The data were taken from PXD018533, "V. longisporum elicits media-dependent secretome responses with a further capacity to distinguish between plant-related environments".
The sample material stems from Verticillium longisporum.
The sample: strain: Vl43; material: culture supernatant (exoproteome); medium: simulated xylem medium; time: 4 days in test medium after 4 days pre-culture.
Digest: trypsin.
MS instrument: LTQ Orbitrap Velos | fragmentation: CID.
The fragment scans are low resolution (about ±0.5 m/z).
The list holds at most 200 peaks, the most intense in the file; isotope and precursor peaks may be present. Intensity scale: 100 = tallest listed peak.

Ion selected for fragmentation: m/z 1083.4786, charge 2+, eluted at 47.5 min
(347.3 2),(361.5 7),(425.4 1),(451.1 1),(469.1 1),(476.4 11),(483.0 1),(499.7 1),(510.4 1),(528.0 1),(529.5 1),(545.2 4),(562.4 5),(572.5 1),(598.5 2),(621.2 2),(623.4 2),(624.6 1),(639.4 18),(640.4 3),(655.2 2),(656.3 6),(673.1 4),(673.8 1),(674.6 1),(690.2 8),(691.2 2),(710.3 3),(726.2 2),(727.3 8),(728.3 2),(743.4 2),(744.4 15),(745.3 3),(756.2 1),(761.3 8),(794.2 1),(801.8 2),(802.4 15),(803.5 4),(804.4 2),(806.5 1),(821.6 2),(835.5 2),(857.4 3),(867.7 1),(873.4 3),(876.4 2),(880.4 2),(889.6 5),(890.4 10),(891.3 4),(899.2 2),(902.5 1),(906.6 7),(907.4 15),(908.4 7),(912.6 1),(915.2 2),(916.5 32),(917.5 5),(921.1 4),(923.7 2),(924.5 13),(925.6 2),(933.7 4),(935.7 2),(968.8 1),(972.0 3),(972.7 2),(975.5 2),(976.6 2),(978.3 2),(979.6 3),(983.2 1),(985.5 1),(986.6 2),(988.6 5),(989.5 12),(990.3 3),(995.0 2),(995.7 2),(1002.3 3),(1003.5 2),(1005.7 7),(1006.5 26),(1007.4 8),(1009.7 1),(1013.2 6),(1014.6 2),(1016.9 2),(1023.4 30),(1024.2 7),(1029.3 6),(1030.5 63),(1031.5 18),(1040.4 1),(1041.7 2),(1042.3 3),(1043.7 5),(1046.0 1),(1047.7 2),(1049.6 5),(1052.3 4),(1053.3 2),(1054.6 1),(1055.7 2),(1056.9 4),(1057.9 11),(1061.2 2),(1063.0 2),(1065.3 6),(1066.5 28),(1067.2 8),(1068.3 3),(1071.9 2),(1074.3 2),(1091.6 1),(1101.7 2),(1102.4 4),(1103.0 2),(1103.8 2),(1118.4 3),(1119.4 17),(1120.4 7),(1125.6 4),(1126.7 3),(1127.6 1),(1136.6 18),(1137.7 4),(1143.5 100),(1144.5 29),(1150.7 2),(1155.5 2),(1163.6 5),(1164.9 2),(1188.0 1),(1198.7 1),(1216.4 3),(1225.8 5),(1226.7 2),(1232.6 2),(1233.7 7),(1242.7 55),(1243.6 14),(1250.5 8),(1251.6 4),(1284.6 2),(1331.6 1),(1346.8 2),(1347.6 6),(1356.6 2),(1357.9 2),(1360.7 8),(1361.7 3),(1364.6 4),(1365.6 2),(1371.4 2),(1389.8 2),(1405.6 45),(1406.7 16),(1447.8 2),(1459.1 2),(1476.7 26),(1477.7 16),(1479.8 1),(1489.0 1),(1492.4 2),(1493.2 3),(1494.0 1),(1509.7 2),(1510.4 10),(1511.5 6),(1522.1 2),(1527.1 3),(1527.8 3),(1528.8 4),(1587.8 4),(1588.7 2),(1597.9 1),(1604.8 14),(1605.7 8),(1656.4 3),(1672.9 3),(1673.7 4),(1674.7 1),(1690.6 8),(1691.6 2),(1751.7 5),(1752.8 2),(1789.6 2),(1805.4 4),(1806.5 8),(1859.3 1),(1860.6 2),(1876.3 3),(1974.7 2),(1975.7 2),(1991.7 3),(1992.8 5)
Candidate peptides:
1) GNENFQAYVLNNYYDADR (prob. 99%)
Elemental formula: C95H132N26O33
Precursor mass error: -1.1 ppm
Bonds covered: 10 of 17
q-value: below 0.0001
Precursor neutral mass: 2164.943 Da
Peak annotations:
| m/z | ion |
|---|---|
| 476.4 | y4 |
| 545.2 | b5-NH3 |
| 562.4 | b5 |
| 639.4 | y5 |
| 640.4 | y5 13C |
| 690.2 | b6 |
| 691.2 | b6 13C |
| 743.4 | b7-H2O |
| 744.4 | b7-NH3 |
| 745.3 | b7-NH3 13C |
| 761.3 | b7 |
| 802.4 | y6 |
| 803.5 | y6 13C |
| 907.4 | b8-NH3 |
| 908.4 | b8-NH3 13C |
| 916.5 | y7 |
| 917.5 | y7 13C |
| 924.5 | b8 |
| 925.6 | b8 13C |
| 1006.5 | b9-NH3 |
| 1007.4 | b9-NH3 13C |
| 1023.4 | b9 |
| 1024.2 | b9 13C |
| 1030.5 | y8 |
| 1031.5 | y8 13C |
| 1125.6 | y9-H2O |
| 1126.7 | y9-H2O 13C |
| 1136.6 | b10 |
| 1137.7 | b10 13C |
| 1143.5 | y9 |
| 1144.5 | y9 13C |
| 1233.7 | b11-NH3 |
| 1242.7 | y10 |
| 1243.6 | y10 13C |
| 1347.6 | b12-NH3 |
| 1364.6 | b12 |
| 1365.6 | b12 13C |
| 1405.6 | y11 |
| 1406.7 | y11 13C |
| 1476.7 | y12 |
| 1477.7 | y12 13C |
| 1527.8 | b13 |
| 1528.8 | b13 13C |
| 1587.8 | y13-NH3 |
| 1588.7 | y13-NH3 13C |
| 1604.8 | y13 |
| 1605.7 | y13 13C |
| 1672.9 | b14-H2O |